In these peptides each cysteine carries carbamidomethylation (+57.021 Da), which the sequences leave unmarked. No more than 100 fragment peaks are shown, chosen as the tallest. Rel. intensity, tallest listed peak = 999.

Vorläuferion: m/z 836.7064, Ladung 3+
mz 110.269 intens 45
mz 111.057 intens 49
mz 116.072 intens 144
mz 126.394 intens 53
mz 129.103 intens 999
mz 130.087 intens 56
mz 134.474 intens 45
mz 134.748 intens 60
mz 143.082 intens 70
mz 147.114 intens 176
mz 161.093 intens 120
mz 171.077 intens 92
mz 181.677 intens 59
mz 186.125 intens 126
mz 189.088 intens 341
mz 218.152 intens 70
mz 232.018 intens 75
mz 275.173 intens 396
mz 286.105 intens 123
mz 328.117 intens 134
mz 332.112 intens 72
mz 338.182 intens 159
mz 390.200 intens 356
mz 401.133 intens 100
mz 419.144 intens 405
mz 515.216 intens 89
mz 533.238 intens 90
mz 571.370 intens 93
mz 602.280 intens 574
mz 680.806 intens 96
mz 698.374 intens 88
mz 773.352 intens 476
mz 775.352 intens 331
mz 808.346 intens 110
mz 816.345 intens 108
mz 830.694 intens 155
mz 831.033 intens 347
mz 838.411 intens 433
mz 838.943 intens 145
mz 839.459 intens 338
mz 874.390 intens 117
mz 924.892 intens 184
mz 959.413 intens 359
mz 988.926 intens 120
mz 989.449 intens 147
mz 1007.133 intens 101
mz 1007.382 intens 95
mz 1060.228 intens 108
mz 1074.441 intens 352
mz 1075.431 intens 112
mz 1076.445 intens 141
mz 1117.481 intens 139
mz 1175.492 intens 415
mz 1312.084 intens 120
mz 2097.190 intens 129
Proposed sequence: STDDLKTEEEGKTDGEGNPDDGAK
Estimated probability: 99%
Other contenders: n/a
Monoisotopic mass: 2507.0783 Da; Precursor mass error: +7.6 ppm; Explained intensity: 67%; Bonds covered: 13 of 23; From protein: Sodium channel regulatory subunit beta-2 (SCN2B, O60939); Neutral mass: 2507.097 Da
What each peak is:
129.103  y1-H2O
602.280  y6
773.352  y8
1175.492  y12
419.144  b4
275.173  y3
959.413  y10
390.200  y4
1074.441  y11
831.033  prec-NH3+++
189.088  b2
775.352  b14++
924.892  y18++
147.114  y1
830.694  prec-H2O+++
1117.481  b21++
328.117  internal-PDD
186.125  internal-GK
286.105  b3-H2O
161.093  a2
401.133  b4-H2O
680.806  y14++
171.077  b2-H2O
332.112  internal-TDD
218.152  y2
130.087  y1-NH3

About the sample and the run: Sample source (organism): Homo sapiens. Fragmentation technique: HCD.